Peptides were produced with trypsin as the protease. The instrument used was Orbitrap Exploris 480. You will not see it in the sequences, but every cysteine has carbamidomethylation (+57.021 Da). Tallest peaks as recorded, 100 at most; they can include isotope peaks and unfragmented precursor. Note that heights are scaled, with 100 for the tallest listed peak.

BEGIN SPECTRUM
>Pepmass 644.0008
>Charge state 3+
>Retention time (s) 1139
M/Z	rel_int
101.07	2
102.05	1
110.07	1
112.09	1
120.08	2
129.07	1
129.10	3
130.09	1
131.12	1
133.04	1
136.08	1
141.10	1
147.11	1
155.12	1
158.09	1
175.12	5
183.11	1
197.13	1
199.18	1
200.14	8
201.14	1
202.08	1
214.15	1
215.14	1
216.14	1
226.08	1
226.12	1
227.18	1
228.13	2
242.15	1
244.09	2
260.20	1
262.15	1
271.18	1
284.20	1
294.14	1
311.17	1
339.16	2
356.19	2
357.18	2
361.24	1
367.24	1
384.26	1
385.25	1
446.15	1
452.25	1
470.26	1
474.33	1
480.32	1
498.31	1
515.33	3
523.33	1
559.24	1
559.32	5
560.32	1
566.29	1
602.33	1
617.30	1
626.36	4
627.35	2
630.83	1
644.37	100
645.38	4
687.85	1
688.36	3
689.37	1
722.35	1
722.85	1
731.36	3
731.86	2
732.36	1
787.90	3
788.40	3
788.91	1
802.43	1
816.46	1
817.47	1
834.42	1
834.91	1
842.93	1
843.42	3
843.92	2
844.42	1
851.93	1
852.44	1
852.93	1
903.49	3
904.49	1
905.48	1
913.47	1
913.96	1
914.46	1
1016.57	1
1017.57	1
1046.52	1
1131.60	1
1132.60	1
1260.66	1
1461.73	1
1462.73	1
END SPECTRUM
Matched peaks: 175.12 = y1 +R | 262.15 = y2 +S | 559.32 = y5 +PSI | 688.36 = y6 +E | 816.46 = y7 +K | 903.49 = y8 +S | 452.25 = y8^2 | 1016.57 = y9 +L | 1131.60 = y10 +D | 566.29 = y10^2 | 1260.66 = y11 +E | 630.83 = y11^2 | 687.85 = y12^2 +N | 1461.73 = y13 +S | 731.36 = y13^2 | 787.90 = y14^2 +I | 851.93 = y15^2 +Q | 228.13 = b2 +NL | 356.19 = b3 +Q | 158.09 = y1-17 | 722.35 = y13-18^2 | 842.93 = y15-18^2 | 843.42 = y15-17^2 | 339.16 = b3-17 | 200.14 = a2 | 202.08 = int SN | 214.15 = int LQ-28 | 216.14 = int SK | 226.08 = int NE-18 | 242.15 = int LQ | 244.09 = int NE | 446.15 = int SNED | 101.07 = immonium Q | 102.05 = immonium E | 112.09 = immonium R-17 | 201.14 = a2 isotope | 560.32 = y5 isotope | 689.37 = y6 isotope | 722.85 = y13-18^2 isotope | 731.86 = y13^2 isotope | 732.36 = y13^2 2nd isotope | 788.40 = y14^2 isotope | 788.91 = y14^2 2nd isotope | 817.47 = y7 isotope | 843.92 = y15-17^2 isotope | 844.42 = y15-17^2 2nd isotope | 852.44 = y15^2 isotope | 904.49 = y8 isotope | 1017.57 = y9 isotope | 1132.60 = y10 isotope | 1462.73 = y13 isotope
Peptide: NLQISNEDLSKEPSISR
ID confidence: 99%
Not ruled out: -
Elemental formula: C80H136N24O31
Monoisotopic mass: 1928.9803 Da
Error: +0.1 ppm
Explained intensity: 34%
Order not shown by the fragments: N1-L2, P13-I15